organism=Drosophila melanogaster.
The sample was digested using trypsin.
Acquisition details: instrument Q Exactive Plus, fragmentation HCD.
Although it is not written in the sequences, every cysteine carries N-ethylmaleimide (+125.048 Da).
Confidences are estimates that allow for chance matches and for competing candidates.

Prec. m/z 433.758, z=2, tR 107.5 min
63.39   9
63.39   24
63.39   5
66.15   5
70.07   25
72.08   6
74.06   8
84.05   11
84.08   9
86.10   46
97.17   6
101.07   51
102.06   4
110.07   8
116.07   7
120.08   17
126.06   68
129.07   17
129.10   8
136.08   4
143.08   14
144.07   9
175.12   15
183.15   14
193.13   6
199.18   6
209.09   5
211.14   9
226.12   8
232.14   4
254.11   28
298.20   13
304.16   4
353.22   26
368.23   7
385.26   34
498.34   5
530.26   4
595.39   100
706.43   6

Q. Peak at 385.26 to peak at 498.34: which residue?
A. Between the peaks lies a gap of 113.08, matching leucine or isoleucine (L/I), for which the residue mass is 113.08.

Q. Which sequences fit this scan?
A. [Acetyl]-TQPLPIR
Assignment confidence: confident

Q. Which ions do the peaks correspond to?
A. 175.12 (y1 +R) | 385.26 (y3 +PI) | 498.34 (y4 +L) | 595.39 (y5 +P) | 298.20 (y5++) | 144.07 (b1 +[Acetyl]-T) | 368.23 (y3-NH3) | 706.43 (y6-NH3) | 254.11 (b2-H2O) | 116.07 (a1) | 183.15 (int. PL-CO) | 211.14 (int. PL) | 226.12 (int. QP) | 70.07 (imm P) | 74.06 (imm T) | 84.05 (imm Q-NH3) | 86.10 (imm L/I) | 101.07 (imm Q)

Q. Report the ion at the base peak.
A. m/z 595.39 = y5; the last 5 residues (PLPIR), charge 1+.

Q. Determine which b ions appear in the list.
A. b1.

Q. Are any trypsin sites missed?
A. No.

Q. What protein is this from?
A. Clathrin heavy chain (Chc, P29742), residues 2 to 8.